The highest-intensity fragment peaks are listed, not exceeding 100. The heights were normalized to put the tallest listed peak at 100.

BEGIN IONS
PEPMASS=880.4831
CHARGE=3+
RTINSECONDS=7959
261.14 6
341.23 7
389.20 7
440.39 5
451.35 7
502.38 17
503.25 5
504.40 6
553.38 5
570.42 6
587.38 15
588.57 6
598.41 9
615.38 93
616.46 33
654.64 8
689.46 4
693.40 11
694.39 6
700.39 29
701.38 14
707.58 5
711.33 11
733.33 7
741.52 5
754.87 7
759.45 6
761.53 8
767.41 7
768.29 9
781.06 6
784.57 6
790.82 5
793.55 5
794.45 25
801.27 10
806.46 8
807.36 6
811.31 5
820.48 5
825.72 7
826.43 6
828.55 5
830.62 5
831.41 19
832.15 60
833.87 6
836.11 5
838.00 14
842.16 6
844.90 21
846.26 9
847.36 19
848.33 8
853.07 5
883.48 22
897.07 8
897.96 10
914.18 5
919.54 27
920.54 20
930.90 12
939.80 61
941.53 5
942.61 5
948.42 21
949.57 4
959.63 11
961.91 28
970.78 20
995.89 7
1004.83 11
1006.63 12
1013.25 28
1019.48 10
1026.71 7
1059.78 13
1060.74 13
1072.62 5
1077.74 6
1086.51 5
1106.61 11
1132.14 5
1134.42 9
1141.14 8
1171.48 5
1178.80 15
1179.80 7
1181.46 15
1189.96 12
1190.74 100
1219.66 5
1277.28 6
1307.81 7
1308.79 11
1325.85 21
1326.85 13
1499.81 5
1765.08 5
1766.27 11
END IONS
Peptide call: IFQLLPPTAQVVLLSATM(+15.99)PQDVLE - 0.90
Explained intensity: 29%; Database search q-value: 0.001; Organism: Schizosaccharomyces pombe; Measured neutral mass: 2638.427 Da; Residues whose order the peaks leave open: I1-Q3, P6-V12, P19-E24
Peak annotations:
615.38,b5
616.46,b5 13C
700.39,y6
948.42,y8
970.78,b18++
847.36,y7
502.38,b4
587.38,a5
701.38,y6 13C
838.00,b16-H2O++ or b16-NH3++
711.33,b13++
1106.61,y10
1019.48,y9
598.41,b5-NH3
897.07,b17++
848.33,y7 13C
767.41,b14++
389.20,b3
1307.81,b12
503.25,b4 13C
1219.66,y11
949.57,y8 13C

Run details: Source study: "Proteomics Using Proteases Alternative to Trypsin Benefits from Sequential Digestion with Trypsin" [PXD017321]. Species of origin: Schizosaccharomyces pombe OY26. Experimental condition: strain: oy26; material: whole cell lysate; extract: in-gel digest with GluC. Proteolysis was carried out with Glu-C. Fragmentation: CID; instrument: LTQ Orbitrap Elite. Expect fragment mass errors of up to 0.5 m/z.